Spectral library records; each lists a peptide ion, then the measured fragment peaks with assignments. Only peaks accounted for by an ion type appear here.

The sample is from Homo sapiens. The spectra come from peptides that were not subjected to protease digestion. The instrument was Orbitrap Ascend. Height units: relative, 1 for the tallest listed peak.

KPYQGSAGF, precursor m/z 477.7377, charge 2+
120.081, Intensität 0.94 imm. F; 136.076, Intensität 0.10 imm. Y; 166.086, Intensität 0.71 y1; 223.108, Intensität 0.56 y2; 226.155, Intensität 0.17 b2; 643.326, Intensität 0.10 b6-H2O; 661.336, Intensität 0.21 b6; 714.357, Intensität 0.09 b7-H2O; 715.344, Intensität 0.13 b7-NH3; 732.369, Intensität 0.84 b7;
771.377, Intensität 0.07 b8-H2O; 772.368, Intensität 0.12 b8-NH3; 789.390, Intensität 1.00 b8
Match confidence: 99%

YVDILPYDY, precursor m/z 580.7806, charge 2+
136.076, Intensität 1.00 imm. Y; 182.081, Intensität 0.70 y1; 235.144, Intensität 0.23 a2; 263.140, Intensität 0.12 b2; 279.099, Intensität 0.11 y2-H2O; 297.109, Intensität 0.28 y2; 342.202, Intensität 0.15 int. DIL; 376.151, Intensität 0.48 int. PYD; 378.166, Intensität 0.58 b3; 463.256, Intensität 0.25 a4;
491.250, Intensität 0.36 b4; 557.224, Intensität 0.51 y4; 604.339, Intensität 0.10 b5; 670.311, Intensität 0.09 y5
Match confidence: 99%

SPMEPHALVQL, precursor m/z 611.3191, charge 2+
157.098, Intensität 0.18 a2; 185.093, Intensität 0.09 b2; 235.120, Intensität 0.07 int. PH; 242.150, Intensität 0.29 y2-H2O; 243.135, Intensität 0.28 y2-NH3; 260.161, Intensität 0.12 y2; 375.667, Intensität 0.19 b7²⁺; 419.240, Intensität 0.10 int. PHAL; 445.176, Intensität 0.11 b4; 518.311, Intensität 0.13 int. PHALV;
545.773, Intensität 0.10 b10²⁺; 646.371, Intensität 0.09 int. PHALVQ; 750.323, Intensität 0.13 b7; 777.461, Intensität 0.12 y7; 863.410, Intensität 0.65 b8; 962.477, Intensität 1.00 b9; 1020.530, Intensität 0.08 y9-NH3; 1090.540, Intensität 0.15 b10
Match confidence: 99%

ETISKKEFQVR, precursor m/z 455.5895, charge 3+
120.081, Intensität 0.43 imm. F; 175.119, Intensität 0.38 y1; 213.087, Intensität 0.27 b2-H2O; 402.246, Intensität 0.23 y3; 502.288, Intensität 0.24 y8-H2O²⁺; 511.295, Intensität 0.95 y8²⁺; 549.314, Intensität 0.42 y4; 678.358, Intensität 0.48 y5; 806.455, Intensität 0.32 y6; 934.549, Intensität 0.34 y7;
1134.663, Intensität 1.00 y9
Match confidence: 99%

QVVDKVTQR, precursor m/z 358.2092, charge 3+
175.119, Intensität 0.23 y1; 200.140, Intensität 0.07 a2; 210.124, Intensität 0.18 b2-H2O; 244.129, Intensität 0.09 int. DK; 286.152, Intensität 0.04 y2-NH3; 303.177, Intensität 0.13 y2; 309.193, Intensität 0.11 b3-H2O; 343.197, Intensität 0.06 int. VDK; 404.225, Intensität 1.00 y3; 424.220, Intensität 0.21 b4-H2O;
442.268, Intensität 0.06 int. VVDK; 503.294, Intensität 0.66 y4; 552.315, Intensität 0.13 b5-H2O; 614.362, Intensität 0.10 y5-NH3; 631.389, Intensität 0.49 y5; 651.383, Intensität 0.13 b6-H2O; 728.401, Intensität 0.11 y6-H2O; 746.416, Intensität 0.58 y6; 827.473, Intensität 0.08 y7-H2O; 845.488, Intensität 0.29 y7;
944.553, Intensität 0.04 y8
Match confidence: 99%